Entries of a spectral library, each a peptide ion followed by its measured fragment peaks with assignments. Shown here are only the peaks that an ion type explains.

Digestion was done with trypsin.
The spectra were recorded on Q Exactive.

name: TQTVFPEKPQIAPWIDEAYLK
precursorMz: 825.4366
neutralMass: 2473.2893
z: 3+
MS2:
[101.071,9] Imm-Q
[120.081,57] Imm-F
[129.102,71] y1-18
[130.086,11] y1-17
[136.076,28] Imm-Y
[147.112,19] y1
[159.091,8] Imm-W
[212.102,15] b2-18
[213.086,7] b2-17
[230.113,100] b2
[260.195,11] y2
[313.150,53] b3-18
[316.113,7] int. DEA
[331.160,36] b3
[339.202,15] int. PQI
[355.196,60] int. PEK
[374.171,5] int. FPE
[397.220,8] int. PWI
[410.240,11] int. PQIA
[412.217,20] b4-18
[423.260,9] y3
[494.297,14] y4
[502.265,11] int. FPEK
[512.248,25] int. PWID
[623.339,7] y5
[712.325,7] int. PWIDEA
[851.455,6] y7
[1134.582,66] y9
[1205.617,13] y10
Certainty: very strong, 99%

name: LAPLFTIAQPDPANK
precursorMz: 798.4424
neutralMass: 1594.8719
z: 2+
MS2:
[101.071,4] Imm-Q
[120.080,25] Imm-F
[129.102,10] y1-18
[130.085,3] y1-17
[141.102,6] int. AP-28
[147.113,5] y1
[157.133,8] a2
[169.097,8] int. AP
[183.149,64] int. PL-28
[185.128,6] b2
[187.143,3] int. TI-28
[200.102,4] int. AQ
[211.143,55] int. PL
[213.086,6] int. PD
[215.138,4] int. TI
[226.120,5] int. QP
[231.112,3] int. FT-18
[244.128,5] y2-17
[249.121,4] int. FT
[261.155,21] y2
[282.180,13] b3
[283.139,11] int. PAN
[284.122,8] int. DPA
[313.188,3] int. IAQ
[332.191,4] y3
[344.196,8] int. LFT-18
[358.211,22] int. PLF
[362.207,3] int. LFT
[381.176,7] int. PDPA
[411.234,5] y4-18
[412.219,8] y4-17
[429.243,100] y4
[459.258,16] int. PLFT
[495.218,4] int. PDPAN
[572.341,4] int. PLFTI
[623.309,4] y6-18
[624.299,5] y6-17
[625.369,5] b6-18
[641.324,58] y6
[643.378,4] b6
[751.366,4] y7-18
[752.358,13] y7-17
[840.421,29] y8
[953.502,11] y9
[1054.551,19] y10
[1201.622,18] y11
Certainty: very strong, 99%

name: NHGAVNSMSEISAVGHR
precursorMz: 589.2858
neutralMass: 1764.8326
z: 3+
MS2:
[102.055,14] Imm-E
[104.053,45] Imm-M
[110.072,25] Imm-H
[158.093,4] y1-17
[175.119,28] y1
[195.088,9] int. HG
[217.082,10] int. SE
[235.083,16] b2-17
[252.110,36] b2
[292.104,3] b3-17
[295.152,3] y2-17
[309.132,9] b3
[312.178,4] y2
[352.172,8] y3-17
[363.140,4] b4-17
[365.192,4] int. HGAV
[369.200,25] y3
[380.167,17] b4
[462.212,4] b5-17
[468.268,29] y4
[479.240,24] b5
[539.308,25] y5
[593.278,19] b6
[609.312,10] y6-17
[626.337,100] y6
[662.300,21] b7-18
[663.293,5] b7-17
[680.310,31] b7
[739.421,41] y7
[868.454,11] y8
[880.376,9] b9-18
[881.361,8] b9-17
[937.478,5] y9-18
[955.497,49] y9
[1009.422,5] b10-18
[1010.401,4] b10-17
[1027.420,17] b10
Certainty: very strong, 99%

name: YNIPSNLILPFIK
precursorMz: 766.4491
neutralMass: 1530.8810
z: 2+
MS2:
[120.081,4] Imm-F
[136.076,78] Imm-Y
[147.113,3] y1
[185.092,3] int. PS
[245.129,15] int. PF
[250.120,7] a2
[260.198,7] y2
[261.087,16] b2-17
[278.114,100] b2
[299.134,6] int. PSN
[324.228,3] int. ILP
[358.214,5] int. LPF
[412.221,24] int. NIPS
[504.317,49] y4
[525.303,19] int. PSNLI
[617.398,15] y5
[638.388,7] int. PSNLIL
[1141.692,10] y10
Certainty: very strong, 99%